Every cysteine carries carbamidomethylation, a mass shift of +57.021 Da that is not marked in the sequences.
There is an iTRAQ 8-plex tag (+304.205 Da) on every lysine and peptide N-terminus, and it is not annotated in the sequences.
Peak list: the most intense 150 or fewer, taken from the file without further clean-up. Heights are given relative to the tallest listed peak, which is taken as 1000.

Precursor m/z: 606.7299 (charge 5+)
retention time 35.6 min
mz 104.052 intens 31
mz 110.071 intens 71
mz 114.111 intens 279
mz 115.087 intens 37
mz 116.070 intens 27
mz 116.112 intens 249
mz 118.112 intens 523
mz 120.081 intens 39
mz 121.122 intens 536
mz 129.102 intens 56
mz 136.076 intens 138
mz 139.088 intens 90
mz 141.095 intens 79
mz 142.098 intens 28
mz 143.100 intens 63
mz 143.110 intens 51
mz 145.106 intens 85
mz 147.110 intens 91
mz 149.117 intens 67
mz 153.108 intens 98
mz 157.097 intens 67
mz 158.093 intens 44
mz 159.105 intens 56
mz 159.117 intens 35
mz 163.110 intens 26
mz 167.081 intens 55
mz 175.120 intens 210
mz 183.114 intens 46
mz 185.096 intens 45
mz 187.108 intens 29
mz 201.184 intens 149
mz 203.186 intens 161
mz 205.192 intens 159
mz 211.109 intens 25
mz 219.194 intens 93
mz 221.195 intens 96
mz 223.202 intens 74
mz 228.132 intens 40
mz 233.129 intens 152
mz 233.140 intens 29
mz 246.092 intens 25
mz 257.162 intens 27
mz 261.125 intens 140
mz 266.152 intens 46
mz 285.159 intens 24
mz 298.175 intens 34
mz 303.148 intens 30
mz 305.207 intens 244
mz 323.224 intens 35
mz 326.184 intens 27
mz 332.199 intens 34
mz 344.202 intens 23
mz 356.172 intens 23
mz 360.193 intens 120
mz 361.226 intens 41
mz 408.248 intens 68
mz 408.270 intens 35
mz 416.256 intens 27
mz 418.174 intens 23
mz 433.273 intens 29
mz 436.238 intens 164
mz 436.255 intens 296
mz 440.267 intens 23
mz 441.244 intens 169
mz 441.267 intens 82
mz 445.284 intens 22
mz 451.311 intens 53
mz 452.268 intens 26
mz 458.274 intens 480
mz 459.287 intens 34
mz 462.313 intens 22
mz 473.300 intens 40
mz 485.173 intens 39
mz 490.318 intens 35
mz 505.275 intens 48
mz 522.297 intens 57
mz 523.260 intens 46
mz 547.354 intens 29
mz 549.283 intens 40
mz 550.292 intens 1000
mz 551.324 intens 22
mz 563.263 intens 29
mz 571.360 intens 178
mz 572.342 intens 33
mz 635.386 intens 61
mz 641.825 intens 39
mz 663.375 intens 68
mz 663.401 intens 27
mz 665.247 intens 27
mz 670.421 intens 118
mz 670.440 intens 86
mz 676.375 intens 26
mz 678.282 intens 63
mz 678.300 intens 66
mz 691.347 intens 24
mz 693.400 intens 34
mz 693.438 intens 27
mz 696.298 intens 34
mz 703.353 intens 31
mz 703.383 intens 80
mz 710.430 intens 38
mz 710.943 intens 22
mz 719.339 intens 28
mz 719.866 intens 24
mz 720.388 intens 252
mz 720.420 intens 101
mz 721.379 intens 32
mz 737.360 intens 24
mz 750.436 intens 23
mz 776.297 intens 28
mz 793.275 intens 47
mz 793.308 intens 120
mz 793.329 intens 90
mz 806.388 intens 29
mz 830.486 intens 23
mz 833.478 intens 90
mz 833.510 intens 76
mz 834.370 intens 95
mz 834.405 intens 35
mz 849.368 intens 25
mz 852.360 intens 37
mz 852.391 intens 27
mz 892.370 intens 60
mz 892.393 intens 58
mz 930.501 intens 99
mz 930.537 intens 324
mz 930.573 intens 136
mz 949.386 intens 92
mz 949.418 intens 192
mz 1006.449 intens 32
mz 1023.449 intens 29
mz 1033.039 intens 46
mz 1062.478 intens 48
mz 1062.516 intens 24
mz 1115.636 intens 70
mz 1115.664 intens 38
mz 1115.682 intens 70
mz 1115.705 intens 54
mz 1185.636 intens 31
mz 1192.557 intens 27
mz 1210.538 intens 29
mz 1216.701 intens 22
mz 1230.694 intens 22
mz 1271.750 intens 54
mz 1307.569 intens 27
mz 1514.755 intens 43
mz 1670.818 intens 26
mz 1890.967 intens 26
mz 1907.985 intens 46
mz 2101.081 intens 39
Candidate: MNLGVGAYRDDNGKPYVLPSVR
Probability: 0.99
Chemical formula: C120[13C]14H217N37[15N]2O38S
Mass error: -8.1 ppm
Explained intensity: 48%
Backbone bonds with an ion: 14 of 21
Taxon: Felis catus
Precursor neutral mass: 3028.613 Da
Stretches of unproven order: V5-D10, D11-N12, S20-V21
Fragment assignments:
b_2	550.292
reporter ion	121.122
reporter ion	118.112
y_4	458.274
y_8	930.537
b_1	436.255
reporter ion	114.111
b_4	720.388
reporter ion	116.112
y_1	175.120
y_5	571.360
y_4-NH3	441.244
immonium Y	136.076
y_6	670.421
b_7-NH3	930.501
y_7	833.478
b_4-NH3	703.383
b_3	663.375
y_7-H2O^2	408.248
int GV	157.097
a_3	635.386
a_2	522.297
int GV-CO	129.102
y_15-H2O^2	1033.039
y_1-NH3	158.093
y_3	361.226
int NL	228.132
y_10^2	710.430
b_13^2	834.405
int LPS	298.175
immonium M	104.052
int SV	187.108
y_2-NH3	257.162
b_10^2	691.347
y_4-H2O	440.267

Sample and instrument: Sample origin: Felis catus. The sample: time: 7 days post-infection. Digestion was done with trypsin. The mass spectrometer used for acquisition was TripleTOF 5600.